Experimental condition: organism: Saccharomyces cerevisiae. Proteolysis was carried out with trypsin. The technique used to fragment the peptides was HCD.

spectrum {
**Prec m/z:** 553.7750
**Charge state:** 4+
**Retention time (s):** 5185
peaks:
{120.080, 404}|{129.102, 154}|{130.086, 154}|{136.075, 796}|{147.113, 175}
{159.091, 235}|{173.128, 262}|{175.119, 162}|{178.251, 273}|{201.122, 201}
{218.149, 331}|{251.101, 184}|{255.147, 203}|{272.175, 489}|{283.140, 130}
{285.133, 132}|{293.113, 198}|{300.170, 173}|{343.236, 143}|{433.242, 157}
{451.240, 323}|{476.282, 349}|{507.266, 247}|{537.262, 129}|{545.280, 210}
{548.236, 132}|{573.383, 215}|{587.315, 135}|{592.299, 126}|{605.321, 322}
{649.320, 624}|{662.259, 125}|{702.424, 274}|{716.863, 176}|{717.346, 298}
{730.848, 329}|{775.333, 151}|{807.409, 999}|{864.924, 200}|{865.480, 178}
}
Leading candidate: SLFHEEGNRLNYFETISR [strong, 90%]
Elemental formula: C98H146N28O31
Calculated mass: 2211.0709 Da
Explained intensity: 35%
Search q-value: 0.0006
Fragment annotation:
120.080 immonium F
136.075 immonium Y
173.128 a2
175.119 y1
201.122 b2
476.282 y4
587.315 y5-H2O
592.299 b10++
605.321 y5
649.320 b11++
730.848 b12++